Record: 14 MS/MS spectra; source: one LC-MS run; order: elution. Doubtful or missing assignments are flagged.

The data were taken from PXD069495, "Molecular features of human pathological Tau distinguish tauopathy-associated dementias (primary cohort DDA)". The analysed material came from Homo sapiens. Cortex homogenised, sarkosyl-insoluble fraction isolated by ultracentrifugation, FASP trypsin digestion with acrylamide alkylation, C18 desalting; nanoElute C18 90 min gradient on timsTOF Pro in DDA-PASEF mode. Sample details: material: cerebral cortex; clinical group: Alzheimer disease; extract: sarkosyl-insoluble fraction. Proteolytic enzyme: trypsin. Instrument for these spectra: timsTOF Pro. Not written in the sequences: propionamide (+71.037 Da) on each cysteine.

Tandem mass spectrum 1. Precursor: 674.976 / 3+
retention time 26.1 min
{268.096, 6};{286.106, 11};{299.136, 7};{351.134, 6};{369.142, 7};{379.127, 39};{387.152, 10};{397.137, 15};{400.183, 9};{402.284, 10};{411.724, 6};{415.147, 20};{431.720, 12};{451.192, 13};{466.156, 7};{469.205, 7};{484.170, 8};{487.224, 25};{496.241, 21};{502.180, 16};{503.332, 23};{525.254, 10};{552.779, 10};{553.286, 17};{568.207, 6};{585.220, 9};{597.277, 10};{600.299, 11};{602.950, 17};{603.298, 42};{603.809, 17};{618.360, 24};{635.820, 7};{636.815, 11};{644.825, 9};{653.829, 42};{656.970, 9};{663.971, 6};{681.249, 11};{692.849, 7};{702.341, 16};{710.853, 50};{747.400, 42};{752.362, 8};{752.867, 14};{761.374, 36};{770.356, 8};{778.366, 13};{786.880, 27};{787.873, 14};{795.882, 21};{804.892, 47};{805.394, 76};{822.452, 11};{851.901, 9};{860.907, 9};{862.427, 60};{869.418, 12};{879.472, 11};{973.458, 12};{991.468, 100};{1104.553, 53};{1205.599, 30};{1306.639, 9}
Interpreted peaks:
402.284	y3
503.332	y4
618.360	y5
747.400	y6
862.427	y7
431.720	y7++
991.468	y8
496.241	y8++
1104.553	y9
552.779	y9++
1205.599	y10
603.298	y10++
1306.639	y11
653.829	y11++
710.853	y12++
761.374	y13++
804.892	y14++
869.418	y15++
286.106	b3
415.147	b4
502.180	b5
973.458	y8-H2O
644.825	y11-H2O++
702.341	y12-NH3++
752.362	y13-H2O++
752.867	y13-NH3++
795.882	y14-H2O++
860.907	y15-NH3++
268.096	b3-H2O
397.137	b4-H2O
484.170	b5-H2O
585.220	b6-H2O
387.152	a4
805.394	y14++ isotope
Best match: ES[-18.0106]SESTNTTIEDEDTKVR [unlikely]; alternatively ESS[-18.0106]ESTNTTIEDEDTKVR [unlikely]; alternatively E[-18.0106]SSESTNTTIEDEDTKVR [unlikely]
The doubt is over which residue is modified.

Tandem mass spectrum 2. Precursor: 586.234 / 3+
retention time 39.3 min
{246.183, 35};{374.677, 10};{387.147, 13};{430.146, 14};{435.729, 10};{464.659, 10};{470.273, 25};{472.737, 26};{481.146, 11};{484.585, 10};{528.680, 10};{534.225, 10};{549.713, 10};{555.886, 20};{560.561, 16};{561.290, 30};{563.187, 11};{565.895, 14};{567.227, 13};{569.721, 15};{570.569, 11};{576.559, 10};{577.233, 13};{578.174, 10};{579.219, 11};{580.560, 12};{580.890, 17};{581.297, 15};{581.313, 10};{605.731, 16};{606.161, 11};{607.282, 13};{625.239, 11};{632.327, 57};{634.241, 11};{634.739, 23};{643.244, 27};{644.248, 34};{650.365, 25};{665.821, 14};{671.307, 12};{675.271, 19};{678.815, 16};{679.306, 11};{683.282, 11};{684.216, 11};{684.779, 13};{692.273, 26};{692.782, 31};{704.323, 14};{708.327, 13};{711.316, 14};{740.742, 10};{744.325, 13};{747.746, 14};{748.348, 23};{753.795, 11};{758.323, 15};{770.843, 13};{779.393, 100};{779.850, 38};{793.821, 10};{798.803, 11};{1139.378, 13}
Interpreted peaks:
246.183	y2
561.290	y5
632.327	y6
779.393	y7
692.273	y12++
567.227	y15+++
563.187	b10++
747.746	b14-NH3++
580.560	parent-NH3+++
580.890	parent-NH3+++ isotope
Best match: GNAMVEEGHFAAEDVK and an iron(III) ion in place of three protons (+52.911 Da), position not fixed by the fragments [possible]

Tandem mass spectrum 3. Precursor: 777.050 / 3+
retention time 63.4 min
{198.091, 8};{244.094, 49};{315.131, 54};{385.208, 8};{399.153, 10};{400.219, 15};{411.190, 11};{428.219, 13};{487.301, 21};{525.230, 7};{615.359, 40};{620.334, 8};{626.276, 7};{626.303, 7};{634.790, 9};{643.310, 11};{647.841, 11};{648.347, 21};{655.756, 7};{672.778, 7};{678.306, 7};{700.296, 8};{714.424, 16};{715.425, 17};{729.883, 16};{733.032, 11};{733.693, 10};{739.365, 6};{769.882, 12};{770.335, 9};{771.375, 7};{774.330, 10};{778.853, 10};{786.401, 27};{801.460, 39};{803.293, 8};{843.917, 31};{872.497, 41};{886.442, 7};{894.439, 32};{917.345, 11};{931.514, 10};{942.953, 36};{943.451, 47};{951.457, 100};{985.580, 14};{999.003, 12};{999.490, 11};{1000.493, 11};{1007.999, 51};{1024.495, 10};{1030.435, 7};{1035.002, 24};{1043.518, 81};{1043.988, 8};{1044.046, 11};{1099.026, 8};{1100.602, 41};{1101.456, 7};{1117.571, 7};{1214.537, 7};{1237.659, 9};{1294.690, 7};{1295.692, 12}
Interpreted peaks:
487.301	y4
615.359	y5
714.424	y6
801.460	y7
872.497	y8
985.580	y9
1100.602	y10
1237.659	y11
1294.690	y12
647.841	y12++
786.401	y14++
843.917	y15++
894.439	y16++
951.457	y17++
1007.999	y18++
1043.518	y19++
244.094	b2
315.131	b3
428.219	b4
643.310	b6
672.778	b12++
942.953	y17-NH3++
999.003	y18-H2O++
999.490	y18-NH3++
1035.002	y19-NH3++
1099.026	y20-NH3++
411.190	b4-NH3
525.230	b5-NH3
626.276	b6-NH3
400.219	a4
771.375	parent-NH3+++
943.451	y17-NH3++ isotope
Best match: N[+0.9840]QALNTDNYGHDLASVQALQR [possible]; alternatively NQ[+0.9840]ALNTDNYGHDLASVQALQR [possible]
The doubt is over which residue is modified.

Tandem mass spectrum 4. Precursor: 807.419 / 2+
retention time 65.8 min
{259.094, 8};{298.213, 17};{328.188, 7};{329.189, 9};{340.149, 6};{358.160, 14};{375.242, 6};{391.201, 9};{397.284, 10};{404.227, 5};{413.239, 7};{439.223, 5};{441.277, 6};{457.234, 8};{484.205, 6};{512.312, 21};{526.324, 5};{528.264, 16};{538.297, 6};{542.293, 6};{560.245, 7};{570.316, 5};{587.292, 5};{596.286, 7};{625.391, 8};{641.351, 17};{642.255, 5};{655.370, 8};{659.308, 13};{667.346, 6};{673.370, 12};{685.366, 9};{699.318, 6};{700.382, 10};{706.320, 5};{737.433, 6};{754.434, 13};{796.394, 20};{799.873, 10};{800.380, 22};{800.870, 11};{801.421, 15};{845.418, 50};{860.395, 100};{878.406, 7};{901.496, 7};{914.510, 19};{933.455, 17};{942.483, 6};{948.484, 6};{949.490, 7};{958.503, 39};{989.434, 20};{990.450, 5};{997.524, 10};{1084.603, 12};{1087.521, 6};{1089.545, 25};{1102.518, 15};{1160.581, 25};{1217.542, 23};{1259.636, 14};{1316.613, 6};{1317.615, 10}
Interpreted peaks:
706.320	y6
860.395	y8
989.434	y9
1102.518	y10
1217.542	y11
1316.613	y12
298.213	b3
397.284	b4
512.312	b5
625.391	b6
754.434	b7
796.394	y8-CH4SO
328.188	LVD internal
340.149	DLE-H2O internal
358.160	DLE internal
1317.615	y12 isotope
Best match: AILVDLEPGT[-18.0106]M[+15.9949]DSVR [unlikely]; alternatively AILVDLEPGTM[+15.9949]DS[-18.0106]VR [unlikely]; alternatively AILVDLEPGTM[+15.9949]D[-18.0106]SVR [unlikely]
The doubt is over which residue is modified.

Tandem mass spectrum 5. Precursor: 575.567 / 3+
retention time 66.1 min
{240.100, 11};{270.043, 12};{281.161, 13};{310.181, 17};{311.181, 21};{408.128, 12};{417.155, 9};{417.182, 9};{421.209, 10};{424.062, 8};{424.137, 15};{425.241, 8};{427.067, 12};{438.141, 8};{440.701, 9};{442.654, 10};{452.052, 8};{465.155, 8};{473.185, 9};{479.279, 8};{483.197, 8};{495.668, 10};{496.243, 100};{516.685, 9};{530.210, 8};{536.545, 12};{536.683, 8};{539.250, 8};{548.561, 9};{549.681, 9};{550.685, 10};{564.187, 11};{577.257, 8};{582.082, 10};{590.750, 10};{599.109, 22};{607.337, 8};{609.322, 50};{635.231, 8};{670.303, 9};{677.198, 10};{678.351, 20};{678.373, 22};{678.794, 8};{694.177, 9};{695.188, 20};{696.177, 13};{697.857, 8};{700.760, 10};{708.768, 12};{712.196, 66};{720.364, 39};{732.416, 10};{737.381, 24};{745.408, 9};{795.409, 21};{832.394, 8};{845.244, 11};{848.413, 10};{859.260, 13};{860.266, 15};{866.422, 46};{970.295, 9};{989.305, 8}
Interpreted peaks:
310.181	y2
496.243	y4
609.322	y5
737.381	y6
866.422	y7
417.155	b3
599.109	b4
712.196	b5
859.260	b6
421.209	y3-H2O
720.364	y6-NH3
848.413	y7-H2O
582.082	b4-NH3
694.177	b5-H2O
970.295	b7-H2O
Best match: QNCELFEQLGEYK plus an iron(III) ion in place of three protons (+52.911 Da), site not determined [probable]

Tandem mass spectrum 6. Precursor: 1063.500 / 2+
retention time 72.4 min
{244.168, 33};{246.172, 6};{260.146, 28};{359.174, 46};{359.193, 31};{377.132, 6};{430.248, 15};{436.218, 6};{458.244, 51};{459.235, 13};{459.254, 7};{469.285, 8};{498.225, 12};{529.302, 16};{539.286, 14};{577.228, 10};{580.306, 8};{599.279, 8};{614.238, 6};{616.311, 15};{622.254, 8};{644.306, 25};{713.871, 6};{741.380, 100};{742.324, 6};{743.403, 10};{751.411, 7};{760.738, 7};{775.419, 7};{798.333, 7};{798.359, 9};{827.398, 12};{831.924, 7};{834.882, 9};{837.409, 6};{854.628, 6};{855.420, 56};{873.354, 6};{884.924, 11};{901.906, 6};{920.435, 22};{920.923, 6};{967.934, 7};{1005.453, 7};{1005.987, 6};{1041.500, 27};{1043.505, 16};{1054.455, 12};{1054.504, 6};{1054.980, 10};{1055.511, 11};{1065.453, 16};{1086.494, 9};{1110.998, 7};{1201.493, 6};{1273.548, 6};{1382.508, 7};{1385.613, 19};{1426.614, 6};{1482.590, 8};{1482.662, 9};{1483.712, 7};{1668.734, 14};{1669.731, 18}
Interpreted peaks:
244.168	y2
359.193	y3
529.302	y5
741.380	y7
855.420	y8
1041.500	y9
1668.734	y16
834.882	y16++
359.174	b3
458.244	b4
644.306	b6
1385.613	b13
1482.662	b14
837.409	y8-H2O
260.146	a2
430.248	a4
616.311	a6
1054.980	parent-NH3++
1669.731	y16 isotope
Best match: CIAVGESDGS[-18.0106]IWNPDGIDPK [unlikely]; alternatively CIAVGES[-18.0106]DGSIWNPDGIDPK [unlikely]; alternatively CIAVGESD[-18.0106]GSIWNPDGIDPK [unlikely]
The doubt is over which residue is modified.

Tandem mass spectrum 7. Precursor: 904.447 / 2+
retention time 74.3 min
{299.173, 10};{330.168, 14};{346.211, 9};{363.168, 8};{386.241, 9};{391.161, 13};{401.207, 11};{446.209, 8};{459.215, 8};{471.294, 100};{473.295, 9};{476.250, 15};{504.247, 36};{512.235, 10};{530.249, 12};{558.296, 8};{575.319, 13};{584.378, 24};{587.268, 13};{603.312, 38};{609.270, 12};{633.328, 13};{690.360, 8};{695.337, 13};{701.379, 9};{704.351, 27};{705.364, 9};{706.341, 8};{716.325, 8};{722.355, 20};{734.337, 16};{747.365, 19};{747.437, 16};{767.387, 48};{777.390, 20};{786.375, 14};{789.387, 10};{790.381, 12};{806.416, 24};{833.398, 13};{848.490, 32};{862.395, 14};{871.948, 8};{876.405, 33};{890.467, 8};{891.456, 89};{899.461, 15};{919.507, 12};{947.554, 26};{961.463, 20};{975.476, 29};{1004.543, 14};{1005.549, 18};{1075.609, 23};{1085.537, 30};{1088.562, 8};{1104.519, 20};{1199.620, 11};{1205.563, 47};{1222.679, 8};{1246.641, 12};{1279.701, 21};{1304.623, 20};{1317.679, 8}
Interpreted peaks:
633.328	y7
747.365	y8
876.405	y9
975.476	y10
1104.519	y11
1205.563	y12
1304.623	y13
391.161	b4
504.247	b5
603.312	b6
704.351	b7
833.398	b8
386.241	y4-H2O
558.296	y6-H2O
363.168	a4
476.250	a5
575.319	a6
330.168	VTE internal
Best match: GADFLVTEVENGGS[+27.9949]LGSK [unlikely]; alternatively GADFLVTEVENGGSLGS[+27.9949]K [unlikely]
The doubt is over which residue is modified.

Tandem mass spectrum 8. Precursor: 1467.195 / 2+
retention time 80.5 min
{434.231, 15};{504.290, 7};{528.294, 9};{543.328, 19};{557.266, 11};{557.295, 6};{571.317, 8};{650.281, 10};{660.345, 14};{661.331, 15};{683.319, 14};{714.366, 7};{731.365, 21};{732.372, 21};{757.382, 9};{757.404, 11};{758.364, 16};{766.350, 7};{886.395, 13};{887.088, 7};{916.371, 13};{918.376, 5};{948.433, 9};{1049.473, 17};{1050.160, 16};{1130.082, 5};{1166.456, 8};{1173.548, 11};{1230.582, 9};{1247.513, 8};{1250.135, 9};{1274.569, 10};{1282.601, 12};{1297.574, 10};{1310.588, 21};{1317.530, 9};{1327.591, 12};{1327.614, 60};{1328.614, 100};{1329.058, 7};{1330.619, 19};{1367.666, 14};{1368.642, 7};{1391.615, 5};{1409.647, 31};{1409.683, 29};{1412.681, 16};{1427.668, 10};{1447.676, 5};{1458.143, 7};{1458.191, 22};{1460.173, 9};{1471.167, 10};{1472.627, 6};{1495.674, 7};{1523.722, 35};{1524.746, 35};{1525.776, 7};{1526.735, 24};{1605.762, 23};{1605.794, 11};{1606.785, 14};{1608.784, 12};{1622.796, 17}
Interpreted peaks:
731.365	y6
1230.582	y11
1327.614	y12
1523.722	y14
1622.796	y15
571.317	b5
757.382	b7
1049.473	b9
1310.588	b11
1409.647	b12
1605.794	b14
1605.762	y15-NH3
683.319	b6-NH3
1282.601	a11
1458.191	parent-NH3++
732.372	y6 isotope
1328.614	y12 isotope
1606.785	b14 isotope
Best match: LLSQEEGEYFNVPVPPEGSEANEELR via the M+1 peak [likely]

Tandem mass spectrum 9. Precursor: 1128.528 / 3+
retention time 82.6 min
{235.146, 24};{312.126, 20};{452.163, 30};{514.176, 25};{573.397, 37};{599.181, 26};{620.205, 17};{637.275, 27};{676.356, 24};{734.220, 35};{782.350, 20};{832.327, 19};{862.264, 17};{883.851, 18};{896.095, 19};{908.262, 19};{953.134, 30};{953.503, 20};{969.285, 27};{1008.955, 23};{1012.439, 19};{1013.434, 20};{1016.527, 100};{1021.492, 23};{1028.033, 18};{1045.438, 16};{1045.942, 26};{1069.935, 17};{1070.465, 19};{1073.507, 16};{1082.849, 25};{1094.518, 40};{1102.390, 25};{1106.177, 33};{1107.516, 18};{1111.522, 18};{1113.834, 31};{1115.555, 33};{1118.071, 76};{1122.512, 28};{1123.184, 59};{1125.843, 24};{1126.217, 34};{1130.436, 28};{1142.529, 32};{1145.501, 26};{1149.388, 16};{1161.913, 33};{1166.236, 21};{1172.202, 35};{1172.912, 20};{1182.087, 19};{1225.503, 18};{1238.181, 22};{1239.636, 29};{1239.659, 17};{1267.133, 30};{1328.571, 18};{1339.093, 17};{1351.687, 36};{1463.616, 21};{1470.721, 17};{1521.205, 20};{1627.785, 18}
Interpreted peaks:
573.397	y5
1351.687	y15
676.356	y15++
1118.071	y23++
1182.087	y24++
734.220	b6
908.262	b7
1149.388	b9
1045.438	b18++
1122.512	parent-H2O+++
1045.942	b18++ isotope
Best match: [+27.9949]-EAESCDCLQGFQLTHSLGGGTGSGM[+15.9949]GTLLISK [unlikely]; alternatively EAES[+27.9949]CDCLQGFQLTHSLGGGTGSGM[+15.9949]GTLLISK [unlikely]; alternatively EAES[+27.9949]CDCLQGFQLTHSLGGGTGSGM[+15.9949]GTLLLSK [unlikely]

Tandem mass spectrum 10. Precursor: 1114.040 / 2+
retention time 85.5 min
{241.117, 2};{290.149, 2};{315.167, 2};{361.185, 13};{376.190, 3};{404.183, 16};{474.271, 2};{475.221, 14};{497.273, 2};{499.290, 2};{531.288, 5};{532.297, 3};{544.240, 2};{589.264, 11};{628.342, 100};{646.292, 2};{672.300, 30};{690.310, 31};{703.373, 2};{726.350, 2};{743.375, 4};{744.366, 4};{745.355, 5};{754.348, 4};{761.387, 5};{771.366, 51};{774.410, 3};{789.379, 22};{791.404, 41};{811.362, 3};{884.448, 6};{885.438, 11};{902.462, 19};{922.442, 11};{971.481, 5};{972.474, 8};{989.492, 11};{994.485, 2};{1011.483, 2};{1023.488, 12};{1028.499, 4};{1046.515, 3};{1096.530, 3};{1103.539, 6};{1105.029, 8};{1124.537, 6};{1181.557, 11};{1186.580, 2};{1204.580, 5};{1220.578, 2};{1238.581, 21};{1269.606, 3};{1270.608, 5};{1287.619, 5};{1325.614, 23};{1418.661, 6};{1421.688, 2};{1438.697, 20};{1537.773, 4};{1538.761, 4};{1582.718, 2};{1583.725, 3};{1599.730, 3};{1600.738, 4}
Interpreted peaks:
290.149	y2
361.185	y3
474.271	y4
531.288	y5
628.342	y6
791.404	y7
922.442	y8
1023.488	y9
1204.580	b12
1599.730	b15
1186.580	b12-H2O
1287.619	b13-H2O
1418.661	b14-H2O
1582.718	b15-NH3
1105.029	parent-H2O++
315.167	NTV internal
1583.725	b15-NH3 isotope
1600.738	b15 isotope
Best match: [+26.0157]-DLYANTVLSGGSTMYPGIADR [unlikely]

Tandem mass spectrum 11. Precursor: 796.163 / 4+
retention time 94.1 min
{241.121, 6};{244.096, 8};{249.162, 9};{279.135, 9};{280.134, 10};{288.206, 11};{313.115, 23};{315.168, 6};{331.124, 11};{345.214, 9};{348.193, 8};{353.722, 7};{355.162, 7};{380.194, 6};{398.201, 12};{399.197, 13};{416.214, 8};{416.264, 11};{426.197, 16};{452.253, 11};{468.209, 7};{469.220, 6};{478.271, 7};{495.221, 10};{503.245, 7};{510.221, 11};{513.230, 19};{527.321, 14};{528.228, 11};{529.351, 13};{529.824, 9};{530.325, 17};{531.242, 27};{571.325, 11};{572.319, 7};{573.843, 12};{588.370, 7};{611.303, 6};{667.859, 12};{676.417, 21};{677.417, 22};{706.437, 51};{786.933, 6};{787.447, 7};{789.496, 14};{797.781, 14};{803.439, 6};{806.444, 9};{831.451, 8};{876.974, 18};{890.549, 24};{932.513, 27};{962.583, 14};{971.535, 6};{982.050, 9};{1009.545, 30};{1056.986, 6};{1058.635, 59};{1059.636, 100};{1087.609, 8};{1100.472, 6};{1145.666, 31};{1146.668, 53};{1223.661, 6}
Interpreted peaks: no assignments
Best match: no reliable match

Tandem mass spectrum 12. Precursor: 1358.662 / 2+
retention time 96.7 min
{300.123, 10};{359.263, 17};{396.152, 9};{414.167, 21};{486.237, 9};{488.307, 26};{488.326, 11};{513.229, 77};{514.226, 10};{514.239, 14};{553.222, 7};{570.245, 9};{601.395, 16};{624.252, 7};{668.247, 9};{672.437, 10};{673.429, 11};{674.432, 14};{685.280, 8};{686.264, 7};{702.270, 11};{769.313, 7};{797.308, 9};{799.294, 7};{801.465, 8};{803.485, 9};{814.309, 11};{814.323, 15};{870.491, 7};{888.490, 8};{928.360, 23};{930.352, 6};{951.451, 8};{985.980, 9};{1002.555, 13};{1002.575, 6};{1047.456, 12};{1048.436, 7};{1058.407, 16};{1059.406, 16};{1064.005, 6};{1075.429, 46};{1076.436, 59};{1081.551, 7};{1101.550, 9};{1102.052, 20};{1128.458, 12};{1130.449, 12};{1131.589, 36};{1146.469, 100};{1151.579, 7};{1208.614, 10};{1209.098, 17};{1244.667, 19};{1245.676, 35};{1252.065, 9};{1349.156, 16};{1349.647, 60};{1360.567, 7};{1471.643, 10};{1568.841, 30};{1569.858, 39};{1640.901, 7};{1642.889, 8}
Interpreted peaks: no assignments
Best match: unidentified

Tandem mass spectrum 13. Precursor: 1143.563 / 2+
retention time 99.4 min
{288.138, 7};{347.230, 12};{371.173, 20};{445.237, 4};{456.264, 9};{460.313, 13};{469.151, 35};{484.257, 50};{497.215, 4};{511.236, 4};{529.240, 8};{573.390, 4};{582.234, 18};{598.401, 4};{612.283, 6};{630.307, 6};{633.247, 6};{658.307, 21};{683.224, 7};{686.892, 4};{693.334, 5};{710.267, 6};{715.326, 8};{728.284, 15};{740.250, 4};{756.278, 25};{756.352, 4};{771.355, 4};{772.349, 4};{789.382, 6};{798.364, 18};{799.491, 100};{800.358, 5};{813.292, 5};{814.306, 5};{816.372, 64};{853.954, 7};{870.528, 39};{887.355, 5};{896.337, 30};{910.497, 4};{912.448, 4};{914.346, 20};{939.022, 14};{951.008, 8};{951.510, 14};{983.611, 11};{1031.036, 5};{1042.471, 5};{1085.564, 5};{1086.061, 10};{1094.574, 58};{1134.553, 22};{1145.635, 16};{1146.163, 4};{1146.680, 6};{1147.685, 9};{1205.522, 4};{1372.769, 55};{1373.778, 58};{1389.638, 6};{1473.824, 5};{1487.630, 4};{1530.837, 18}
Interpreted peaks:
347.230	y3
460.313	y4
573.390	y5
799.491	y7
870.528	y8
983.611	y9
1146.680	y10
1372.769	y12
686.892	y12++
1473.824	y13
1530.837	y14
288.138	b2
469.151	b3
582.234	b4
756.278	b5
813.292	b6
914.346	b7
1487.630	b12
951.008	y17-H3PO4++
371.173	b3-H3PO4
484.257	b4-H3PO4
658.307	b5-H3PO4
715.326	b6-H3PO4
816.372	b7-H3PO4
896.337	b7-H2O
1042.471	b9-H3PO4
1205.522	b10-H3PO4
1389.638	b12-H3PO4
728.284	a5
1094.574	parent-H3PO4++
1134.553	parent-H2O++
951.510	y17-H3PO4++ isotope
1373.778	y12 isotope
Best match: TWT[+79.9663]LCGTPEYLAPEIILSK [probable]

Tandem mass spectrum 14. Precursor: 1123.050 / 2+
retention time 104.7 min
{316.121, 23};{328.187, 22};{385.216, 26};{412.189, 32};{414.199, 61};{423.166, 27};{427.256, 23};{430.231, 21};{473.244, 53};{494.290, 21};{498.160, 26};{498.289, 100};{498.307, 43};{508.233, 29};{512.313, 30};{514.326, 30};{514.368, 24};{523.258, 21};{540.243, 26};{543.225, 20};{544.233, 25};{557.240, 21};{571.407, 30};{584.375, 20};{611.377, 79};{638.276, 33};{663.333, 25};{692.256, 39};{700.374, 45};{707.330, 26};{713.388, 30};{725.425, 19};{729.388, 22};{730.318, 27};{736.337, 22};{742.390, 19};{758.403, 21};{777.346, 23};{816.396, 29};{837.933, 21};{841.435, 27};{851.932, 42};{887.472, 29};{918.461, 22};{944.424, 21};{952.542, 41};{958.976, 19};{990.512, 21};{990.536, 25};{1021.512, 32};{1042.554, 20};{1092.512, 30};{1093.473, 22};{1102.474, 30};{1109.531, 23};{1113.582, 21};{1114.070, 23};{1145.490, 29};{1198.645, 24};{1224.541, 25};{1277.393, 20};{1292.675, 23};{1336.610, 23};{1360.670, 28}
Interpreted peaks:
412.189	y3
543.225	y4
328.187	b3
427.256	b4
498.289	b5
611.377	b6
725.425	b7
Best match: VDIVAINDPFIDLNYMVYM [likely]